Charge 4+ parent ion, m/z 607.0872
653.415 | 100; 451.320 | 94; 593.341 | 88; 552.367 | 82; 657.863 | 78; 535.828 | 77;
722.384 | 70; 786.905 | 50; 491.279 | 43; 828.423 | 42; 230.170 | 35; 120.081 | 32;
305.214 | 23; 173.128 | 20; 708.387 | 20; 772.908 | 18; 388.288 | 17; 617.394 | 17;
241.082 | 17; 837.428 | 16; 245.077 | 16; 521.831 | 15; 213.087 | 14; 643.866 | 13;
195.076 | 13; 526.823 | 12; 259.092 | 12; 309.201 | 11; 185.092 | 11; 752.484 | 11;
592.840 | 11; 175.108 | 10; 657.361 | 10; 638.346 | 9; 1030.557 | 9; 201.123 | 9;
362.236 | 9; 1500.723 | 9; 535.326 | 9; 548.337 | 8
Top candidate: (+304.21)-GEFK(+304.21)DEEETVTTK(+304.21)
Reliability: 99%
Elemental formula: C88[13C]21H176N18[15N]6O36; Backbone bonds with an ion: 12 of 12; Source protein: Clathrin interactor 1 (CLINT1, Q14677); Location: 248-260; Taxon: Homo sapiens; Order not shown by the fragments: none
Peaks accounted for:
  653.415 y3
  451.320 y1
  593.341 b5^2
  552.367 y2
  657.863 b6^2
  535.828 b4^2
  722.384 b7^2
  786.905 b8^2
  491.279 b2
  828.423 b9-H2O^2
  120.081 immonium F
  305.214 whole tag
  173.128 int. TV-CO
  241.082 int. EE-H2O
  837.428 b9^2
  245.077 int. DE
  526.823 b4-H2O^2
  259.092 int. EE
  752.484 y4
  638.346 b3
  201.123 int. TV
  362.236 b1
  548.337 int. K(+304.21)D

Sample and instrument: Organism(s): Homo sapiens. The digesting enzyme was trypsin. Data were collected with HCD fragmentation on Orbitrap Exploris 480.